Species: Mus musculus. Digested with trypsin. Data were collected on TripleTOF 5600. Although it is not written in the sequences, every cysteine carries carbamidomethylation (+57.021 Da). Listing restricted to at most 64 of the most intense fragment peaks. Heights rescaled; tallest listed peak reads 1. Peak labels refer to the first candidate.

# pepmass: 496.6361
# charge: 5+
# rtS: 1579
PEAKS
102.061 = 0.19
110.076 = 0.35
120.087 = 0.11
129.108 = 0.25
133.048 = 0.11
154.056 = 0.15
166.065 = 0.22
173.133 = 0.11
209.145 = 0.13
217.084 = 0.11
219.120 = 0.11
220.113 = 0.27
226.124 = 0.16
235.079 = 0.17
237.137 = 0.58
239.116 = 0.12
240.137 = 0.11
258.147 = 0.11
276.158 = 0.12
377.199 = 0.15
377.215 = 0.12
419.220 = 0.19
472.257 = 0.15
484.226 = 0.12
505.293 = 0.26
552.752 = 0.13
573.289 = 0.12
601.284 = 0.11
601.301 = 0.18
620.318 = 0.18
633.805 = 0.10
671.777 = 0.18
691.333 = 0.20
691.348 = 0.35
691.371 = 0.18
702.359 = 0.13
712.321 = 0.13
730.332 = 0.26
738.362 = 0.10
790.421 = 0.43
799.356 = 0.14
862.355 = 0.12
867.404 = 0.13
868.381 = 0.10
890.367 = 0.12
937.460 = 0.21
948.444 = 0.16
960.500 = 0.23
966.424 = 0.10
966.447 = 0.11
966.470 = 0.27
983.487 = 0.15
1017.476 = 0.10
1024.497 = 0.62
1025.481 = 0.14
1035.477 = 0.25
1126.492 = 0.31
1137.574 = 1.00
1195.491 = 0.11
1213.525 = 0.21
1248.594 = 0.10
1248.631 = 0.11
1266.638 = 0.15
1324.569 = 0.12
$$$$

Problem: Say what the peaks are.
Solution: y(2) at 276.158, y(3) at 377.199, y(4) at 505.293, y(5) at 620.318, y(6) at 691.371, y(7) at 790.421, y(8) at 937.460, y(9) at 1024.497, y(10) at 1137.574, y(11) at 1266.638, y(11)^2+ at 633.805, b(2) at 237.137, b(7)^2+ at 419.220, b(8) at 966.470, b(9) at 1126.492, b(10) at 1213.525, b(11)^2+ at 671.777, y(2)-H2O at 258.147, y(9)-CH4SO at 960.500, y(11)-H2O at 1248.631, b(6)-NH3 at 691.348, b(8)-H2O at 948.444, b(11)-H2O at 1324.569

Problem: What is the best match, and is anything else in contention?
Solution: VHTVRDEECSELSM[Oxidation]VADKTEK, probability 0.99

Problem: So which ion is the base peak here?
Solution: At m/z 1137.574: y(10), corresponding to the last 10 residues (LSMVADKTEK), charge 1+.